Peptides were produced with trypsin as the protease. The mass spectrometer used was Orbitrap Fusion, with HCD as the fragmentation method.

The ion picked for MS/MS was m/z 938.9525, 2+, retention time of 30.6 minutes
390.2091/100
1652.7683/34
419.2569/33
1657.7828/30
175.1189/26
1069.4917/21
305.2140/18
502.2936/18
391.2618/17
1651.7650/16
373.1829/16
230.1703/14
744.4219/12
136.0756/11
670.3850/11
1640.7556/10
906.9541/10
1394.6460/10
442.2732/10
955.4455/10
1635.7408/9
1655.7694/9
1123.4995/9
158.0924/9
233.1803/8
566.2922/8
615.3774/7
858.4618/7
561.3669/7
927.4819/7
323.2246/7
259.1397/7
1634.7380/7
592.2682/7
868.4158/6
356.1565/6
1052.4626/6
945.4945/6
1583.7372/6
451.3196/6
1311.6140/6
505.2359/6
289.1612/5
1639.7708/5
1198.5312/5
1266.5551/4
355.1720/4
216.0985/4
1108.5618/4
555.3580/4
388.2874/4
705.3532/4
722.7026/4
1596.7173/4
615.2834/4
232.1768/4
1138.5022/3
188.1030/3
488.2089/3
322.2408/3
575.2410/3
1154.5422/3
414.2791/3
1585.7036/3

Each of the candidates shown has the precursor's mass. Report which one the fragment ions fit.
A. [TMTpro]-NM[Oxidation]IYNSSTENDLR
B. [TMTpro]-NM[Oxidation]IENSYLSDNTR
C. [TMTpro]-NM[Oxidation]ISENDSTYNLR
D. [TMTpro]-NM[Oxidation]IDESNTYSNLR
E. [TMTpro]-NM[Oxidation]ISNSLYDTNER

Select B ([TMTpro]-NM[Oxidation]IENSYLSDNTR).

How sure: 0.99
Matched peaks:
  136.0756 immonium Y
  158.0924 y1-NH3
  175.1189 y1
  188.1030 NT-CO internal
  216.0985 NT internal
  259.1397 y2-NH3
  305.2140 intact tag
  373.1829 y3-NH3
  390.2091 y3
  391.2618 a1
  419.2569 b1
  488.2089 y4-NH3
  502.2936 b2-CH4SO
  505.2359 y4
  566.2922 b2
  575.2410 y5-NH3
  592.2682 y5
  615.3774 b3-CH4SO
  705.3532 y6
  744.4219 b4-CH4SO
  858.4618 b5-CH4SO
  868.4158 y7
  906.9541 precursor-CH4SO^2
  945.4945 b6-CH4SO
  955.4455 y8
  1052.4626 y9-NH3
  1069.4917 y9
  1108.5618 b7-CH4SO
  1154.5422 b7-H2O
  1198.5312 y10
  1311.6140 y11
  1394.6460 y12-CH4SO
  1583.7372 b11-H2O